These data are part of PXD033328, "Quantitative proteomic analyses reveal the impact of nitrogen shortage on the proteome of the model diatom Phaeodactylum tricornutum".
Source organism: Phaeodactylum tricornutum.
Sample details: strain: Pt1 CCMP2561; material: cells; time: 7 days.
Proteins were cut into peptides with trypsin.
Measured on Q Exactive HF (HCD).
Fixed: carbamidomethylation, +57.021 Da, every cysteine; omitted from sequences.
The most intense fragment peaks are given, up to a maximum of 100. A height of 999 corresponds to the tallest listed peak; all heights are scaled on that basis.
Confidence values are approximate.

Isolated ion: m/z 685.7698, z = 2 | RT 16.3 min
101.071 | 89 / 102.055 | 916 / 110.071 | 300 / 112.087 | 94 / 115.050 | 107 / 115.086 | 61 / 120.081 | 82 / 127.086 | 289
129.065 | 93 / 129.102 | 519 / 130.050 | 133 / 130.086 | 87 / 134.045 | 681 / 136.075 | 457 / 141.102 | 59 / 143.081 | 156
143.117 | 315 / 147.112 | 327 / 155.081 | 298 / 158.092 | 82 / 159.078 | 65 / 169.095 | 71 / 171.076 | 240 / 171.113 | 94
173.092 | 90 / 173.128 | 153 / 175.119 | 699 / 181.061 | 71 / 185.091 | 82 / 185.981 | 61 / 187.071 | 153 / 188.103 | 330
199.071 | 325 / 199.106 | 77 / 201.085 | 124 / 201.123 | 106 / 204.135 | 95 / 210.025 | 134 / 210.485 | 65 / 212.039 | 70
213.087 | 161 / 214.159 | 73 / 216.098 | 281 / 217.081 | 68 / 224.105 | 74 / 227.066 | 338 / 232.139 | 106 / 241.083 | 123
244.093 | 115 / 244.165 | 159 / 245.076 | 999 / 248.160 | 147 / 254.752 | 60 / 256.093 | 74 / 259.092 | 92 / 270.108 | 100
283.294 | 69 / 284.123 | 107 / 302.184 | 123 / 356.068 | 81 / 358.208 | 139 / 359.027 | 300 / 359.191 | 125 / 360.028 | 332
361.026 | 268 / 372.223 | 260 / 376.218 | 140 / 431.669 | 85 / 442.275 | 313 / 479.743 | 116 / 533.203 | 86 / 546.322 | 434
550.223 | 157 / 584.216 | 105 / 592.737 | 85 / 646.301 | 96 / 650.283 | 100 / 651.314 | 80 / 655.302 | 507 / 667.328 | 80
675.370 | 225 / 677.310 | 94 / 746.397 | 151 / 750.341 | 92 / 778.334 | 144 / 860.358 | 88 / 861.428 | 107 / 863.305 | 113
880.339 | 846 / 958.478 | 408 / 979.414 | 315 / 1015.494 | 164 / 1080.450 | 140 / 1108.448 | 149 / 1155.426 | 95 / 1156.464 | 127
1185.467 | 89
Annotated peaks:
m/z 134.045: y1 +D
m/z 1155.426: y9
m/z 216.098: b2 +NT
m/z 650.283: b5 +DYR
m/z 880.339: b7 +DD
m/z 979.414: b8 +V
m/z 1108.448: b9 +E
m/z 245.076: y2-H2O
m/z 199.071: b2-NH3
m/z 863.305: b7-NH3
m/z 431.669: b7-H2O 2+
m/z 188.103: a2
m/z 1080.450: a9
m/z 550.223: int DYRD
m/z 102.055: imm. E
m/z 112.087: imm. R-NH3
m/z 136.075: imm. Y
Likeliest peptide: NTDYRDDVEED
Probability: 0.98
Chemical formula: C54H79N15O27; Mass error: -1.4 ppm; Explained intensity: 32%; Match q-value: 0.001; Protein: Transmembrane protein (PTTT1_LOCUS33271, A0A8J9SB09); Taxon: Phaeodactylum tricornutum